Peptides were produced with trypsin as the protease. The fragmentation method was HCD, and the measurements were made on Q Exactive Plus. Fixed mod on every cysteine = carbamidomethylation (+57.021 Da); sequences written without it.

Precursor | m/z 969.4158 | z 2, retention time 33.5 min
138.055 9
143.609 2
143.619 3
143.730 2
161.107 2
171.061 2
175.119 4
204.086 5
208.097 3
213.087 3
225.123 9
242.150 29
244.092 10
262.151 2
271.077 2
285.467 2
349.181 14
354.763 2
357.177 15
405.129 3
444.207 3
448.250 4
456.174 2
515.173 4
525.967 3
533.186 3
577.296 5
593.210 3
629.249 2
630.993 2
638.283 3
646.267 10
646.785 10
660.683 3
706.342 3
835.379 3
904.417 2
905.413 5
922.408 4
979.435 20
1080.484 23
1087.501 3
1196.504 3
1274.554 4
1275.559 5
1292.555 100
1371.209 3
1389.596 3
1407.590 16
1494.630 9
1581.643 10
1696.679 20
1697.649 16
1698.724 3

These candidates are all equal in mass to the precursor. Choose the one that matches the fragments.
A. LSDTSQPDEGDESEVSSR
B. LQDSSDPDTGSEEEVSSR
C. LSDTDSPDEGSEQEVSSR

B fits best. b and y ions matched in the spectrum: 5 for A, 20 for B and 5 for C.

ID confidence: almost certain, 99%
Annotation: {"y1": 175.119, "internal DP": 213.087, "b2-NH3": 225.123, "b2": 242.150, "internal QD": 244.092, "y2": 262.151, "y3": 349.181, "b3": 357.177, "b4": 444.207, "y4": 448.250, "y5": 577.296, "b6-NH3": 629.249, "b6": 646.267, "y12++": 646.785, "y6": 706.342, "y7": 835.379, "y8": 922.408, "y9": 979.435, "y10": 1080.484, "y12-H2O": 1274.554, "y12-H2O isotope": 1275.559, "y12": 1292.555, "y13": 1407.590, "y14": 1494.630, "y15": 1581.643, "y16": 1696.679}